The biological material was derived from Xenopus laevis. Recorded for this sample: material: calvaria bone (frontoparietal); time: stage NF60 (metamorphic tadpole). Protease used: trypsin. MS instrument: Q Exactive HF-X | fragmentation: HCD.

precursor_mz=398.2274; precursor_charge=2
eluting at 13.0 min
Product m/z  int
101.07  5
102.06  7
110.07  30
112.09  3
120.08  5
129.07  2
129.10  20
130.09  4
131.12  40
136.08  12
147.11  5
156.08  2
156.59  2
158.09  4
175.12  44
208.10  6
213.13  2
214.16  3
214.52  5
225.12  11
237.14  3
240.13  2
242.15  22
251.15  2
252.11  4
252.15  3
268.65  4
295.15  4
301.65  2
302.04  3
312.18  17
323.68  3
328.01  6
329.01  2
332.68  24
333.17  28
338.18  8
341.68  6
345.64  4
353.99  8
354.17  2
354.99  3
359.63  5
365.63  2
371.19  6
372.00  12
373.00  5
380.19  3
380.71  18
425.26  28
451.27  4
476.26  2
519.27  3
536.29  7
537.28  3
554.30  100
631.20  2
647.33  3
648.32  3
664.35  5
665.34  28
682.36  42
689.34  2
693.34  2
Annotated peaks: y1 175.12; y5 554.30; y6 682.36; y6(2+) 341.68; b2 242.15; y1-NH3 158.09; y5-NH3 537.28; y6-NH3 665.34; y6-NH3(2+) 333.17; b2-NH3 225.12; b3-H2O 338.18; a2 214.16; internal NPPA 380.19; immonium Q 101.07; immonium R-NH3 112.09
Top candidate: IQNPPAR (low)